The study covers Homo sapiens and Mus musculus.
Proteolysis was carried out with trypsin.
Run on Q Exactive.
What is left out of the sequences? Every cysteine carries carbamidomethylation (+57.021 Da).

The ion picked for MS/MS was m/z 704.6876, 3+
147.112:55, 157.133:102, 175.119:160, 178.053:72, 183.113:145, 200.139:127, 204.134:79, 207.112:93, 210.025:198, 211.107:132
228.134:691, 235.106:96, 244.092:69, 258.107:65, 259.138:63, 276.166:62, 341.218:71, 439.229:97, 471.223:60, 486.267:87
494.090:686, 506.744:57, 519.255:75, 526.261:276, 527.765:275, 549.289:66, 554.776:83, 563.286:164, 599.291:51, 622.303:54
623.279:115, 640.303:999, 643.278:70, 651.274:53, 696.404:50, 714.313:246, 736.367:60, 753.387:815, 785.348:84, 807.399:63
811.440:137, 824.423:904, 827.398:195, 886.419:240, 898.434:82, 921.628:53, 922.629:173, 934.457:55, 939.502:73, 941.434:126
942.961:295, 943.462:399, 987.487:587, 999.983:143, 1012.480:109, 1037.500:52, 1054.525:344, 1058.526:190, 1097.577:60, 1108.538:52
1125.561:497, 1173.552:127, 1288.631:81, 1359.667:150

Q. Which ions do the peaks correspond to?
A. 175.119 = y1, 200.139 = a2, 207.112 = internal AY-CO, 211.107 = b2-NH3, 228.134 = b2, 235.106 = internal AY, 244.092 = internal NE, 258.107 = internal EQ, 259.138 = y2-NH3, 276.166 = y2, 341.218 = b3, 439.229 = y3, 519.255 = b9-NH3 2+, 526.261 = y4, 527.765 = b9 2+, 554.776 = b10-NH3 2+, 563.286 = b10 2+, 623.279 = y5-NH3, 640.303 = y5, 736.367 = y6-NH3, 753.387 = y6, 807.399 = y7-NH3, 811.440 = b7, 824.423 = y7, 886.419 = y15 2+, 934.457 = y16-NH3 2+, 939.502 = b8, 942.961 = y16 2+, 943.462 = y16 2+ isotope, 987.487 = y8, 999.983 = y17 2+, 1037.500 = b9-NH3, 1054.525 = b9, 1058.526 = y9, 1108.538 = b10-NH3, 1125.561 = b10, 1173.552 = y10, 1288.631 = b11, 1359.667 = b12

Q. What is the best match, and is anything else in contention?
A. LNIARNEQDAYAINSYTR, 99%

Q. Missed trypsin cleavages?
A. 1; cleavage was missed after R5.

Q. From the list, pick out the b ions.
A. b2, b3, b7, b8, b9, b10, b11 and b12.